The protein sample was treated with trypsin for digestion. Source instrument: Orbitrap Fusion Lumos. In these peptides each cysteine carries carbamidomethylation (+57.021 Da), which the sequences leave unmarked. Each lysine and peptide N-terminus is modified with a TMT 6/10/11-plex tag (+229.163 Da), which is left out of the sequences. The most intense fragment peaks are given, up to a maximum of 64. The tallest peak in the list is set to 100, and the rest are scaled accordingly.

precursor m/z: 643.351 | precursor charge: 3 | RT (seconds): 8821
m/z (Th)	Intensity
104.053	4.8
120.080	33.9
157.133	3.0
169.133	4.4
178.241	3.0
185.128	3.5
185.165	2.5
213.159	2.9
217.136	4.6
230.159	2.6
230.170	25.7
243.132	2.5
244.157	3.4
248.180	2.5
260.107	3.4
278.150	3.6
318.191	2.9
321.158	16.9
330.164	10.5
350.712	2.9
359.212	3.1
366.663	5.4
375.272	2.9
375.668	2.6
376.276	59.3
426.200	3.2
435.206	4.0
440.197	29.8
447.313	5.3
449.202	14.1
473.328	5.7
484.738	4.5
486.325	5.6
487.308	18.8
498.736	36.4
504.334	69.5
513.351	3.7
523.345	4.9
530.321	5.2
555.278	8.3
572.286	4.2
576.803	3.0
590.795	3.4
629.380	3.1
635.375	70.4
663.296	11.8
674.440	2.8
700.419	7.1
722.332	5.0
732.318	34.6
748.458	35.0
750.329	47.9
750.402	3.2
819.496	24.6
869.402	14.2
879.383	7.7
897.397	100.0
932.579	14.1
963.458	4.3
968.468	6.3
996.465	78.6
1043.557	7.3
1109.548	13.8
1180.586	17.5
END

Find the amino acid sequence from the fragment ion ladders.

The precursor sits at m/z 643.351 with charge 3+, so the neutral mass is 1927.031 Da.

y ions read from the C-terminal end; the starting point is water plus a proton (19.018):
y1 376.276: +357.258 = K(+229.16)
y2 504.334: +128.058 = Q
y3 635.375: +131.041 = M
y4 748.458: +113.083 = L/I
y5 819.496: +71.038 = A
y6 932.579: +113.083 = L/I
Gap between the last y ion and the whole peptide (MH+): 995.46 = a gap that this step does not resolve

With a proton (1.007) as the starting point, the b ladder from the N-terminus reads:
b1 359.212: +358.205 = E with the terminal +229.16
b? 663.296: +304.084 = a gap that this step does not resolve
b? 750.329: +87.033 = S
b? 897.397: +147.068 = F
b? 996.465: +99.068 = V
b? 1109.548: +113.083 = L/I
b? 1180.586: +71.038 = A

That gives E<gap 304.084>SFVLALMQK; these steps do not settle the rest. L stands for leucine or isoleucine, which have the same mass.

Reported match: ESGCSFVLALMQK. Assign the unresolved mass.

SGC(+57.02) weighs 304.084, for the gap of 304.084.
The peptide's calculated mass is 1927.031 Da.

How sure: 99%
Fragment annotation:
* 104.05 = imm. M
* 120.08 = imm. F
* 157.13 = int. LA-CO
* 185.13 = int. LA
* 185.17 = int. VL-CO
* 213.16 = int. VL
* 230.17 = tag ion
* 244.16 = y2-NH3^2
* 260.11 = int. MQ
* 318.19 = y3^2
* 359.21 = b1
* 376.28 = y1
* 486.33 = y2-H2O
* 487.31 = y2-NH3
* 504.33 = y2
* 635.38 = y3
* 663.30 = b4
* 722.33 = a5
* 732.32 = b5-H2O
* 748.46 = y4
* 750.33 = b5
* 819.50 = y5
* 869.40 = a6
* 879.38 = b6-H2O
* 897.40 = b6
* 932.58 = y6
* 968.47 = a7
* 996.47 = b7
* 1109.55 = b8
* 1180.59 = b9